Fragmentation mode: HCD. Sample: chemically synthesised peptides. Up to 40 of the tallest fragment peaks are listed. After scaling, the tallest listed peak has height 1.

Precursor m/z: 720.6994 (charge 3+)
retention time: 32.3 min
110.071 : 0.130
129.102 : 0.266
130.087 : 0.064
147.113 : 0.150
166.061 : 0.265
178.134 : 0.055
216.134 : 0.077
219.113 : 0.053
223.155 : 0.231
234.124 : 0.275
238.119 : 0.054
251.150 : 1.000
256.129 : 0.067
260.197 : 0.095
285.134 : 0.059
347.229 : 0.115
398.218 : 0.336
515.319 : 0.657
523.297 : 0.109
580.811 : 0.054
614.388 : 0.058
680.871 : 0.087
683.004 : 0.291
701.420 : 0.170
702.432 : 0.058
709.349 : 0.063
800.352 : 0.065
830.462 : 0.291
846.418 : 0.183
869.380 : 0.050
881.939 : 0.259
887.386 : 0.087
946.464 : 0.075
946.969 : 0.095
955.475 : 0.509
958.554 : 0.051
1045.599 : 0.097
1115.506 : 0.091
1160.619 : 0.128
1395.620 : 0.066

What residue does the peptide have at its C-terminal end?
Lysine [K].

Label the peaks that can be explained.
y1+ at 147.113 | y2+ at 260.197 | y3+ at 347.229 | y5+ at 515.319 | y6+ at 614.388 | y7+ at 701.420 | y8+ at 830.462 | y9+ at 958.554 | y10+ at 1045.599 | y10++ at 523.297 | y11+ at 1160.619 | y11++ at 580.811 | y13++ at 680.871 | y16++ at 846.418 | y17++ at 881.939 | y18++ at 955.475 | y19+++ at 683.004 | b2+ at 251.150 | b3+ at 398.218 | b7+ at 800.352 | b8+ at 887.386 | b10+ at 1115.506 | y1-H2O+ at 129.102 | y1-NH3+ at 130.087 | y18-H2O++ at 946.464 | y18-NH3++ at 946.969 | b8-H2O+ at 869.380 | a2+ at 223.155 | int(SK) at 216.134 | int(FA) at 219.113 | int(PAS-H2O) at 238.119 | int(PAS) at 256.129 | int(HF) at 285.134 | immonium H at 110.071

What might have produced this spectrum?
LHFASEDSLDSKESVPASLK
ID confidence: almost certain